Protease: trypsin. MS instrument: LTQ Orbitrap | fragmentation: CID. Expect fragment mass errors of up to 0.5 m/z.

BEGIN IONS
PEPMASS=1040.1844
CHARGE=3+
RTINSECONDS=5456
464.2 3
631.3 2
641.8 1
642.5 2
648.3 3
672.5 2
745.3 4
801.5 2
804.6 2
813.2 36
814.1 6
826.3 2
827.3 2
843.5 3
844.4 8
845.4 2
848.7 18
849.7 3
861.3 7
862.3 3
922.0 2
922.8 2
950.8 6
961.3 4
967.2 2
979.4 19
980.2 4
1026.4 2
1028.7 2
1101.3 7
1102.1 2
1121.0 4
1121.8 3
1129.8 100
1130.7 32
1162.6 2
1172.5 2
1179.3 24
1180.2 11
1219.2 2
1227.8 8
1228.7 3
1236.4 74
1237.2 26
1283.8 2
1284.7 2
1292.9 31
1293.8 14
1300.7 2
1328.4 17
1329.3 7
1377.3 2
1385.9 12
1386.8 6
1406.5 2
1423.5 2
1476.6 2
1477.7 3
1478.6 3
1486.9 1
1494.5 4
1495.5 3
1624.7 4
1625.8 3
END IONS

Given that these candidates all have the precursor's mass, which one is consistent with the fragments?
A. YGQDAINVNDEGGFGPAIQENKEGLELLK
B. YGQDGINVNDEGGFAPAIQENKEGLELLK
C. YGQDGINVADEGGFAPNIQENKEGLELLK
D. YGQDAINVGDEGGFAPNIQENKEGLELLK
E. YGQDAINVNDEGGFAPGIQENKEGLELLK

Select D (YGQDAINVGDEGGFAPNIQENKEGLELLK).

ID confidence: secure
Fragment ions: 1129.8 = y21^2, 1236.4 = y23^2, 813.2 = y14^2, 1292.9 = y24^2, 1179.3 = y22^2, 979.4 = y18^2, 848.7 = y15^2, 1328.4 = y25^2, 1385.9 = y26^2, 1101.3 = y20^2, 861.3 = b8, 950.8 = y17^2, 745.3 = b7-17, 1494.5 = b15, 1624.7 = y14, 648.3 = b6, 862.3 = b8 isotope, 1625.8 = y14 isotope, 843.5 = b8-18, 1495.5 = b15 isotope, 464.2 = b4, 1172.5 = y10, 922.0 = y16^2, 672.5 = y6, 1423.5 = b14, 801.5 = y7